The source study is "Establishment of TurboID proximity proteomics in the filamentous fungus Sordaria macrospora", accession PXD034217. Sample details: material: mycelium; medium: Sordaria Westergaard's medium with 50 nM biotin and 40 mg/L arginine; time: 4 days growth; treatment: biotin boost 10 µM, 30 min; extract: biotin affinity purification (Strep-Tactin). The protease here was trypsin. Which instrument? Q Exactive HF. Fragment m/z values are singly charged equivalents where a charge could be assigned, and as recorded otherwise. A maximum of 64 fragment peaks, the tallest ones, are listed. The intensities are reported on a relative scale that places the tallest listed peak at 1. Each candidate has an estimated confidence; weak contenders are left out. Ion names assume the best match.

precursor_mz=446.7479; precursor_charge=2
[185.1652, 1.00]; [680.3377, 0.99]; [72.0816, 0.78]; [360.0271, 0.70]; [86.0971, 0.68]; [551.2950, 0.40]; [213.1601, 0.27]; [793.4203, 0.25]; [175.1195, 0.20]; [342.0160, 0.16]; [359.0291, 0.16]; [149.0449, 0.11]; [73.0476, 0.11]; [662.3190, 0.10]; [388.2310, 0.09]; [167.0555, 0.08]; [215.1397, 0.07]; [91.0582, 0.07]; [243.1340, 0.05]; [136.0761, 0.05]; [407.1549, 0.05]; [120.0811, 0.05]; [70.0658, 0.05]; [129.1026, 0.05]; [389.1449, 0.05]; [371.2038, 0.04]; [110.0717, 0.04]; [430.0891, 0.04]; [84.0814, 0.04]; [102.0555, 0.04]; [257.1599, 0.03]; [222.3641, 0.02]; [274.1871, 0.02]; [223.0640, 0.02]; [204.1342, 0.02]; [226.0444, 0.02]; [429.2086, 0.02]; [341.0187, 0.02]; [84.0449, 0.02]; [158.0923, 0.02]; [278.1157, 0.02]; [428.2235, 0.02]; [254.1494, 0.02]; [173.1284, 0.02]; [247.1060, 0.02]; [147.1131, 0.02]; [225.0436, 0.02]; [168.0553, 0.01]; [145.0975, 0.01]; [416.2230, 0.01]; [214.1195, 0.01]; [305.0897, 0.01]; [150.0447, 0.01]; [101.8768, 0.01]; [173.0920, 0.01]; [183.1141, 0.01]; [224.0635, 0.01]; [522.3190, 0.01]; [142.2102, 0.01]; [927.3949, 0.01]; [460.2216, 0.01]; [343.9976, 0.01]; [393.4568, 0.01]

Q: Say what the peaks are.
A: 72.0816 is V immonium, 84.0449 is E-H2O immonium, 86.0971 is L/I immonium, 102.0555 is E immonium, 136.0761 is Y immonium, 158.0923 is y1-NH3, 175.1195 is y1, 185.1652 is a2, 213.1601 is b2, 214.1195 is int. NV, 215.1397 is int. LE-CO, 243.1340 is int. LE, 257.1599 is y2-NH3, 274.1871 is y2, 278.1157 is int. YN, 371.2038 is y3-NH3, 388.2310 is y3, 389.1449 is int. EYN-H2O, 407.1549 is int. EYN, 551.2950 is y4, 680.3377 is y5, 793.4203 is y6

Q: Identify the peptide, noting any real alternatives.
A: VLEYNVR
Confidence: 99%

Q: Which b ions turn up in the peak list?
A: b2.

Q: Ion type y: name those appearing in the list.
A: y1, y2, y3, y4, y5 and y6.

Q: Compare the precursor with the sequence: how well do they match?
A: Calculated m/z 446.7480 implies an error of -0.2 ppm.